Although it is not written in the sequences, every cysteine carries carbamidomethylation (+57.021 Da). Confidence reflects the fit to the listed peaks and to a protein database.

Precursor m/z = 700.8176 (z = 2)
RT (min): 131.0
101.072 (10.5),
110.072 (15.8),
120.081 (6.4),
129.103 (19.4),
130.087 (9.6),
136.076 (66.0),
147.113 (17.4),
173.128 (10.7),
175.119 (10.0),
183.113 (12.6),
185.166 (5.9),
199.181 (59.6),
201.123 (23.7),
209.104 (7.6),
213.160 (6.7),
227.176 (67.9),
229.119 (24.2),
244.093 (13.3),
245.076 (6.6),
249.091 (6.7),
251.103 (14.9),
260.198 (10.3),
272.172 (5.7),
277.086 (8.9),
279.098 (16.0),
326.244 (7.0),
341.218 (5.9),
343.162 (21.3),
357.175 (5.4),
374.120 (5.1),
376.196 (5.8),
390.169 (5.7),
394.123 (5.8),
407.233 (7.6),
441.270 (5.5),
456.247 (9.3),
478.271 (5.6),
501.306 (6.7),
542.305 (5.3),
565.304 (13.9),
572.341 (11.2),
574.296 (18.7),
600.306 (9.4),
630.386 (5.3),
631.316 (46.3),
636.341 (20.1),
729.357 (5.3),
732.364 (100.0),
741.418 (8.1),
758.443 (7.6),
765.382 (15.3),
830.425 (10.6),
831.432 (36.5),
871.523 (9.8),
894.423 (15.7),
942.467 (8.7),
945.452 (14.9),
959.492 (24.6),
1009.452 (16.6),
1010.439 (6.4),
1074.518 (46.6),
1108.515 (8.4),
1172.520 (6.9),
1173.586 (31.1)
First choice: LDYDEEASAM[Oxidation]LK
Conf.: 0.99
Mods: oxidation on M10 | Molecular formula: C59H93N13O24S | Matched intensity: 32% | Protein match: Hsc70-interacting protein (st13, Q6NX98) | Location: 214-225 | Organism: Danio rerio | Order not shown by the fragments: L1-D2
Peaks accounted for:
129.103 → y1-18
130.087 → y1-17
136.076 → Y immonium
147.113 → y1
201.123 → a2
229.119 → b2
260.198 → y2
374.120 → int(DEE)
394.123 → int(DYD)
407.233 → y3
478.271 → y4
501.306 → y5-64
565.304 → y5
572.341 → y6-64
636.341 → y6
765.382 → y7
830.425 → y8-64
894.423 → y8
945.452 → y9-64
1009.452 → y9
1108.515 → y10-64
1172.520 → y10
Probable second peptide in the scan: ILVDQVTGPTGGSR [z=2] - y1 175.119, b2 227.176, b3 326.244, y4 376.196, b4 441.270, y6 574.296, y7 631.316, y8 732.364, y9 831.432, y10 959.492, y11 1074.518, y12 1173.586

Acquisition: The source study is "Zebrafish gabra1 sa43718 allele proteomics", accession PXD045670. organism=Danio rerio. Recorded for this sample: material: whole brain homogenate. Protein digestion was performed with trypsin. For these measurements the instrument was Q Exactive.